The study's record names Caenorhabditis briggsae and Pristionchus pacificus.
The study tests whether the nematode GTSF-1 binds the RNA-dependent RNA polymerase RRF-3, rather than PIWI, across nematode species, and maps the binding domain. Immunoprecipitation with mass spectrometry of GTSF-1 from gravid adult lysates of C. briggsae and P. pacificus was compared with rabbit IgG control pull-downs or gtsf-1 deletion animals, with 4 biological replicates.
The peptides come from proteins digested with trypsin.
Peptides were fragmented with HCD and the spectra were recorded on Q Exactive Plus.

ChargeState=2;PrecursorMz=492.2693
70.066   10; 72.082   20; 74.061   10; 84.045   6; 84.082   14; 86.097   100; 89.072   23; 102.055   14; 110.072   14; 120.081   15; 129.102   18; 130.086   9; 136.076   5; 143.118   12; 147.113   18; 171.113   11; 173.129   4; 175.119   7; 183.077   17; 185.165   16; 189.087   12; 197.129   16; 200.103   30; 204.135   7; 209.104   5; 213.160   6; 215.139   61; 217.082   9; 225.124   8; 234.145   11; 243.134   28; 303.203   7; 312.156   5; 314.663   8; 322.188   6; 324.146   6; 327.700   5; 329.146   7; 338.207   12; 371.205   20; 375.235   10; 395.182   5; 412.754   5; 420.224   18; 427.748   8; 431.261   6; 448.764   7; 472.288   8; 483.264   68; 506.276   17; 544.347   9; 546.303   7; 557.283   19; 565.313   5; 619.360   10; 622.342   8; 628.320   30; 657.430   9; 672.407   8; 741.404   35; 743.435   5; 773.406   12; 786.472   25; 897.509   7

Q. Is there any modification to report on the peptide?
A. The answer is no.

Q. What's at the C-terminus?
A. Residue: lysine (K).

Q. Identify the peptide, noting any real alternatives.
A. ELLAHWSK, firm, 99%

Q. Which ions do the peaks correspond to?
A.
* 84.045 = imm E-H2O
* 84.082 = imm K-NH3
* 86.097 = imm L/I
* 102.055 = a1
* 110.072 = imm H
* 129.102 = y1-H2O
* 130.086 = y1-NH3
* 147.113 = y1
* 209.104 = internal AH
* 215.139 = a2
* 225.124 = b2-H2O
* 234.145 = y2
* 243.134 = b2
* 314.663 = y5++
* 322.188 = internal LAH
* 324.146 = internal HW
* 338.207 = b3-H2O
* 371.205 = y6++
* 395.182 = internal AHW
* 420.224 = y3
* 427.748 = y7++
* 483.264 = parent-H2O++
* 546.303 = b5-H2O
* 557.283 = y4
* 628.320 = y5
* 741.404 = y6

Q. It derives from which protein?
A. NADH dehydrogenase [ubiquinone] 1 beta subcomplex subunit 9 (WBGene00115719, A0A2A6BV58, Pristionchus pacificus), residues 132 to 139.

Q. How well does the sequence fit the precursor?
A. Error in ppm: +0.4 (calculated m/z 492.2691).

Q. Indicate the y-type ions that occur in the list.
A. y1, y2, y3, y4, y5, y6 and y7.

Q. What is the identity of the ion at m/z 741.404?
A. That peak, m/z 741.404, is y6: the last 6 residues (LAHWSK), charge 1+.